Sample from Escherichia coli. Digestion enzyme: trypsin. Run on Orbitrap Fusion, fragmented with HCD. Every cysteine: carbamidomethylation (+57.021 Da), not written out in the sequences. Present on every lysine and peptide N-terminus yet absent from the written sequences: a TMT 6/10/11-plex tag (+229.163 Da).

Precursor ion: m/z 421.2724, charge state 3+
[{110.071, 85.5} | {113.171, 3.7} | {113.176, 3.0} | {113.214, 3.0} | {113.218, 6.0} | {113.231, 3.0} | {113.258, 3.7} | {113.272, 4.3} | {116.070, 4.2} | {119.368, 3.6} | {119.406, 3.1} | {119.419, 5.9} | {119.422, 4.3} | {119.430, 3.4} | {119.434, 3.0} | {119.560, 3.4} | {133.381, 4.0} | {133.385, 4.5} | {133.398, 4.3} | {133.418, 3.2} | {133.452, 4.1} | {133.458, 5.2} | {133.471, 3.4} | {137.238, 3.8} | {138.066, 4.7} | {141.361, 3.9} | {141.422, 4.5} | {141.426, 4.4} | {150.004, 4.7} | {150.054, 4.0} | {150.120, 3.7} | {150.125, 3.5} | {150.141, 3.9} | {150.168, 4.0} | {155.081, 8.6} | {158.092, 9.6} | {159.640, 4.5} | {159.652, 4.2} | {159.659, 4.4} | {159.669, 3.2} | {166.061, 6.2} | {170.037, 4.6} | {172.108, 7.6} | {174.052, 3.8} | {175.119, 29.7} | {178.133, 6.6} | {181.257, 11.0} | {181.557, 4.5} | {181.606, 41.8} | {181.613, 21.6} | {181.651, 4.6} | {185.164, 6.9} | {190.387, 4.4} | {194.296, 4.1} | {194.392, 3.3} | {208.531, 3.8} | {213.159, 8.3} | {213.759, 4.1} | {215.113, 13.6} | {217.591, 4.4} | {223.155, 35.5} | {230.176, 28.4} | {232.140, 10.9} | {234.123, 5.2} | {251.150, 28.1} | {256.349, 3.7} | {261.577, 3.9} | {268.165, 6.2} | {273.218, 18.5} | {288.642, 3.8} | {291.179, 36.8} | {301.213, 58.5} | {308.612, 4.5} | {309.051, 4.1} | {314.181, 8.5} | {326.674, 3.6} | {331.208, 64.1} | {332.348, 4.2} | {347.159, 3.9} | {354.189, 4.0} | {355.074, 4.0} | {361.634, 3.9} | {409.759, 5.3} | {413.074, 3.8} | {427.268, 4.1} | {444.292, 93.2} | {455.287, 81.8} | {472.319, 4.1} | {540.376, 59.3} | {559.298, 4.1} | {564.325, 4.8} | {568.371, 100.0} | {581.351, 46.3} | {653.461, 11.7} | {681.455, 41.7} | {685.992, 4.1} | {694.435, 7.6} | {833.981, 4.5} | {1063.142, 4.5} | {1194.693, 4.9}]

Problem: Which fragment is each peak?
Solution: 175.119 is y1, 232.140 is y2, 331.208 is y3, 444.292 is y4, 581.351 is y5, 291.179 is y5²⁺, 694.435 is y6, 681.455 is b5, 409.759 is b6²⁺, 158.092 is y1-NH3, 215.113 is y2-NH3, 314.181 is y3-NH3, 427.268 is y4-NH3, 564.325 is y5-NH3, 155.081 is PG internal, 185.164 is IV-CO internal, 213.159 is IV internal, 223.155 is LH-CO internal, 251.150 is LH internal, 268.165 is PGL internal, 110.071 is imm. H

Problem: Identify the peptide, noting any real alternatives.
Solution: APGLLHIVGR
Confidence: very strong

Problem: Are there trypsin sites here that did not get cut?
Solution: No site was missed.

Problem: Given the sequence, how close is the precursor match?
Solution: m/z (calc) = 421.2696; error = +6.7 ppm.

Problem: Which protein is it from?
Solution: tRNA(Ile)-lysidine synthase (tilS, Q8X8W8), residues 362 to 371.